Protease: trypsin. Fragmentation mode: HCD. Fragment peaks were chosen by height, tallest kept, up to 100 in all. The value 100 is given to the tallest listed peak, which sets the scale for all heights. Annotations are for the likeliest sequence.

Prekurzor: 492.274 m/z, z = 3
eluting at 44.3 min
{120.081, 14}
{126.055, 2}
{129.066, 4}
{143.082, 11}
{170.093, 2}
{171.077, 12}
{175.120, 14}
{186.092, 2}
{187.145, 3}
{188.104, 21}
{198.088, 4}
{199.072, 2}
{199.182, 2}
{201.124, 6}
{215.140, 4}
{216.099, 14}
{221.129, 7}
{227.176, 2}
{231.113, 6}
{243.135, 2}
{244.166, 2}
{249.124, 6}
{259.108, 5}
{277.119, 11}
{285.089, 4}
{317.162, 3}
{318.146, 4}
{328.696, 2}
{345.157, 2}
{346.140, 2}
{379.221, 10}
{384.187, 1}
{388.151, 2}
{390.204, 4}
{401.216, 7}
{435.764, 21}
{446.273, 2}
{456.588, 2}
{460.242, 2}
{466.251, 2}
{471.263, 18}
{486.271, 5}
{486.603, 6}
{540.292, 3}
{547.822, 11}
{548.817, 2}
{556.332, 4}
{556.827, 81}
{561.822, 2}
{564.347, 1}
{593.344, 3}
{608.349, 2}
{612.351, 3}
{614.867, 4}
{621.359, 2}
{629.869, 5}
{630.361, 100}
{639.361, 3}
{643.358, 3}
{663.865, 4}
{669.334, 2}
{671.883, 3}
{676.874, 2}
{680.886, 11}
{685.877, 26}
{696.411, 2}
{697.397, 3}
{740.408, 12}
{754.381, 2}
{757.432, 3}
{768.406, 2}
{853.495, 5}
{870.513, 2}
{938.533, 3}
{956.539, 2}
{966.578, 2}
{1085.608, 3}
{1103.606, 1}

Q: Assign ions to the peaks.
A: 175.120 -> y1 +R, 401.216 -> y3 +PQ[Deamidated], 328.696 -> y5(2+) +VR, 757.432 -> y6 +T, 379.221 -> y6(2+), 870.513 -> y7 +I, 435.764 -> y7(2+), 556.827 -> y9(2+) +EL, 630.361 -> y10(2+) +F, 680.886 -> y11(2+) +T, 216.099 -> b2 +NT, 384.187 -> y3-NH3, 540.292 -> y4-NH3, 639.361 -> y5-NH3, 740.408 -> y6-NH3, 853.495 -> y7-NH3, 966.578 -> y8-NH3, 547.822 -> y9-H2O(2+), 621.359 -> y10-H2O(2+), 671.883 -> y11-H2O(2+), 198.088 -> b2-H2O, 199.072 -> b2-NH3, 345.157 -> b3-H2O, 346.140 -> b3-NH3, 188.104 -> a2, 486.271 -> prec-H2O(3+), 486.603 -> prec-NH3(3+), 187.145 -> int(IT-CO), 199.182 -> int(LI-CO), 201.124 -> int(TV), 215.140 -> int(IT), 221.129 -> int(TF-CO), 227.176 -> int(LI), 231.113 -> int(TF-H2O), 243.135 -> int(EL), 249.124 -> int(TF), 259.108 -> int(FE-H2O), 277.119 -> int(FE), 390.204 -> int(FEL), 120.081 -> imm(F)

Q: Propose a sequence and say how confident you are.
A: NTFELITVRPQ[Deamidated]R
Estimated confidence: secure

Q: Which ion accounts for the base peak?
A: The ion at m/z 630.361 is y10(2+), corresponding to the last 10 residues (FELITVRPQR), charge 2+.

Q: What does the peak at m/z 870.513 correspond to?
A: For m/z 870.513, the assignment is y7: the last 7 residues (ITVRPQR), charge 1+.

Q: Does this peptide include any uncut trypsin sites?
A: The peptide contains none.